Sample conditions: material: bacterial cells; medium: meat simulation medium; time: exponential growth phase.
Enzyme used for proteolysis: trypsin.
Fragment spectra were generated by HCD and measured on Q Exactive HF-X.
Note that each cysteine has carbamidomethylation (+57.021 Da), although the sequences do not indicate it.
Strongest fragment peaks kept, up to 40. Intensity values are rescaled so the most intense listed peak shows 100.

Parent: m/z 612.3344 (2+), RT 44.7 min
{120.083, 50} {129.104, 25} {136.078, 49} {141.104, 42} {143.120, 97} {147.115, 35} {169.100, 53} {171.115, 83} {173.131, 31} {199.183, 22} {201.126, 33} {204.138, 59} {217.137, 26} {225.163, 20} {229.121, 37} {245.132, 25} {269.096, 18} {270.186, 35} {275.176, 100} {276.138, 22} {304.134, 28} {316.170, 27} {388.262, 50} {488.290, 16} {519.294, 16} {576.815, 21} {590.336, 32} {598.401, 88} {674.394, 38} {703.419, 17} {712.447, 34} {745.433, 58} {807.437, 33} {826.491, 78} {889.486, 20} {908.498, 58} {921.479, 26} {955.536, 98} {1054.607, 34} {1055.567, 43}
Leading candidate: APFYASVGNAVK, probability 99%
Elemental formula: C57H86N14O16; Calculated monoisotopic mass: 1222.6346 Da; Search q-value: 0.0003; Protein match: glutaminase (pdxT, A0A1D2L149); Protein positions: 132-143; Species: Brochothrix thermosphacta; Observed mass: 1222.654 Da; Order taken from the database: S6-V7, G8-V11
Peaks accounted for:
| m/z | ion |
|---|---|
| 120.08 | immonium F |
| 129.10 | y1-H2O |
| 136.08 | immonium Y |
| 141.10 | a2 |
| 147.12 | y1 |
| 169.10 | b2 |
| 316.17 | b3 |
| 488.29 | y5 |
| 576.82 | y11²⁺ |
| 674.39 | y7 |
| 745.43 | y8 |
| 908.50 | y9 |
| 1055.57 | y10 |
Further peaks fit a co-eluting peptide: GLVENNPIIAGK/2 at m/z 612.86, with b2 171.12, y2 204.14, b3 270.19, y3 275.18, y4 388.26, y6 598.40, y7 712.45, y8 826.49, y9 955.54, y10 1054.61